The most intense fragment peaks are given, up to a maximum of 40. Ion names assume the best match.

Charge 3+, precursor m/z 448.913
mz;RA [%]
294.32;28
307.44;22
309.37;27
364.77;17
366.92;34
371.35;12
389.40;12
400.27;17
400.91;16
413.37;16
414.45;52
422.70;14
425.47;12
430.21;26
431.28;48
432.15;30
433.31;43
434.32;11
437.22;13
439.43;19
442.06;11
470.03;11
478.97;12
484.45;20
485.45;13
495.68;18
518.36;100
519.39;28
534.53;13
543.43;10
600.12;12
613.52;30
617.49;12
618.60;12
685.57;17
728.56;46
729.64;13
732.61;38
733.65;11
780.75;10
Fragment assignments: 389.40 (y3+ +ELK); 518.36 (y4+ +E); 617.49 (y5+ +V); 309.37 (y5++); 732.61 (y6+ +D); 366.92 (y6++); 431.28 (y7++ +E); 371.35 (b3+ +KEL); 484.45 (b4+ +L); 613.52 (b5+ +E); 307.44 (b5++); 728.56 (b6+ +D); 364.77 (b6++); 414.45 (b7++ +V); 543.43 (b9++ +EE); 470.03 (b8-H2O++); 534.53 (b9-H2O++); 478.97 (b8++ or y8-H2O++); 600.12 (b10++ or y10-H2O++); 519.39 (y4+ M+1); 729.64 (b6+ M+1); 733.65 (y6+ M+1)
Rank 1: KELLEDVEELK
Probability correct: 99%
Formula: C59H101N13O22; Calculated mass: 1343.7184 Da; Bonds covered: 7 of 10; Protein: Cyanobacterial aminoacyl-tRNA synthetase CAAD domain-containing protein (SELMODRAFT_49217, D8SKX5); Protein's organism: Selaginella moellendorffii; Neutral mass: 1343.717 Da; Stretches of unproven order: K1-L3, L10-K11

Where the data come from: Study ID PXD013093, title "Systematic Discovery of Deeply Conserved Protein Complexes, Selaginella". Origin (species): Selaginella moellendorffii. Recorded for this sample: run type: fraction series; material: green tissue; extract: native protein extract, size exclusion chromatography; fraction: SEC fraction 03. The enzyme used for digestion was trypsin. Instrument | Orbitrap Fusion Lumos. The fragment scans are low resolution (about ±0.5 m/z).